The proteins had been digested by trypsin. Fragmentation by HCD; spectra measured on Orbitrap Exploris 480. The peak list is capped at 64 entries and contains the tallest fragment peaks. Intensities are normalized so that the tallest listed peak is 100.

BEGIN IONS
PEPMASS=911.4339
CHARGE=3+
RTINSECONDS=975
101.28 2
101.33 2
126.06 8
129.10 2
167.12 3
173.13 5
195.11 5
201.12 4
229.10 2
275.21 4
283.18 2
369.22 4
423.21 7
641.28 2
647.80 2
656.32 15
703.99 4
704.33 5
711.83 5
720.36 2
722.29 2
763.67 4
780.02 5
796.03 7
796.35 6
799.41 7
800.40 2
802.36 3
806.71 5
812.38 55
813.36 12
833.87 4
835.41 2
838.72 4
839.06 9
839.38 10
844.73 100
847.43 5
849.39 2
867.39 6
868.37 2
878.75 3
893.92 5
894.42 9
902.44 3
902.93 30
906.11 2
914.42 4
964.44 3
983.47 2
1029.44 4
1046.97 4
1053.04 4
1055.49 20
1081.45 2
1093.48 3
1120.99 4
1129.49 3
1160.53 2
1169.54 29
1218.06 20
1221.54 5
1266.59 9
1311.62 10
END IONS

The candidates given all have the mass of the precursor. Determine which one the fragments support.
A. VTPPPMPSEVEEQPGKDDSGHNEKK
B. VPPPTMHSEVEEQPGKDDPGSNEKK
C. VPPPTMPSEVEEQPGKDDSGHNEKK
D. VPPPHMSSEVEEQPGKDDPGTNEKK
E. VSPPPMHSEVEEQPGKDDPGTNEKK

A, VTPPPMPSEVEEQPGKDDSGHNEKK.

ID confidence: 99%
Labelled peaks: 129.10: y1-H2O+, 173.13: a2+, 201.12: b2+, 275.21: y2+, 283.18: int PGK, 423.21: int PPPM, 647.80: y12-NH3++, 656.32: y12++, 711.83: y13-NH3++, 720.36: y13++, 799.41: y7+, 849.39: y15++, 914.42: y8+, 1029.44: y9+, 1046.97: y19-NH3++, 1055.49: y19++, 1120.99: y20++, 1160.53: y21-H2O++, 1169.54: y21++, 1218.06: y22++, 1266.59: y23++, 1311.62: y12+